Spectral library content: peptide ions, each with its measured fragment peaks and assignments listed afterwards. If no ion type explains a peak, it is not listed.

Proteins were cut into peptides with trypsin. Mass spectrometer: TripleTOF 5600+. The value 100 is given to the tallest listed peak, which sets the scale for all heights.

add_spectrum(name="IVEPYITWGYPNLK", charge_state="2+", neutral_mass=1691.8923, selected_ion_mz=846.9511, mass_to_charge=[1480.726, 1351.706, 1254.653, 1091.585, 978.509, 877.459, 691.377, 634.349, 475.255, 471.292, 454.266, 374.207, 345.158, 342.204, 325.186, 261.124, 260.198, 233.129, 213.161, 212.102, 185.166, 136.076], i=[13, 87, 13, 39, 100, 53, 53, 17, 10, 91, 13, 21, 5, 12, 11, 43, 6, 29, 39, 13, 34, 10], label=["y(12)", "y(11)", "y(10)", "y(9)", "y(8)", "y(7)", "y(6)", "y(5)", "int. PYIT", "y(4)", "y(4)-NH3", "int. PYI", "int. TWG", "b(3)", "int. PNL", "int. PY", "y(2)", "int. PY-CO", "b(2)", "int. PN", "a(2)", "imm(Y)"])
Posterior probability: 0.99